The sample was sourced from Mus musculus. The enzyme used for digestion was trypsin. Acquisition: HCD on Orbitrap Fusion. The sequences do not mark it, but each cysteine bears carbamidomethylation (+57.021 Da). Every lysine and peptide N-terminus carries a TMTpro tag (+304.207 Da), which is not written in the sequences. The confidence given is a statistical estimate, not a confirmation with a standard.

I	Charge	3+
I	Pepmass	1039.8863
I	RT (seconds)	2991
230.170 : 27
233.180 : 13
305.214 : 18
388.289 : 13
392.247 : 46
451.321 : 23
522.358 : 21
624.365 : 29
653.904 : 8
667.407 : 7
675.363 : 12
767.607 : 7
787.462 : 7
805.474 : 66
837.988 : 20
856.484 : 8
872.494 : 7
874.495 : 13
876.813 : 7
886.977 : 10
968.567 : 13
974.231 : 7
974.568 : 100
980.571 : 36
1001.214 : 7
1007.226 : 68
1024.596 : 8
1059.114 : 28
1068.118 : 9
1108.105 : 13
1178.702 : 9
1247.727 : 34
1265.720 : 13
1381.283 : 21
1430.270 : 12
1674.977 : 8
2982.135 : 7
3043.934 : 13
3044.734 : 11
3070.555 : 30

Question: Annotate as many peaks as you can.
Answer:
y1 +K	451.321
y2 +A	522.358
y5 +PGE	805.474
y11^2	886.977
b1 +S	392.247
b4 +PGE	675.363
b6 +AK	1178.702
y5-18	787.462
y6-98	874.495
y7-98^2	653.904
y11-98	1674.977
y11-98^2	837.988
b7-98	1247.727
b7-98^2	624.365
b12-98^2	1024.596
b13-98^2	1108.105
precursor-98^3	1007.226
tag ion	305.214

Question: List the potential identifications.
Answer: SPGEAKS(+79.97)PAEAKS(+79.97)PGEAK
Reliability: high, 99%

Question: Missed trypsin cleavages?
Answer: Missed cleavage count: 2; located after K6 and K12.

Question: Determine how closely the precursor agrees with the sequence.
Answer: The mass error is +2.2 ppm, as the calculated m/z is 1039.8840.

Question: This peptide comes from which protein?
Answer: Neurofilament heavy polypeptide (Nefh, P19246), residues 529 to 546.

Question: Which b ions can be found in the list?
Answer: b1, b4 and b6.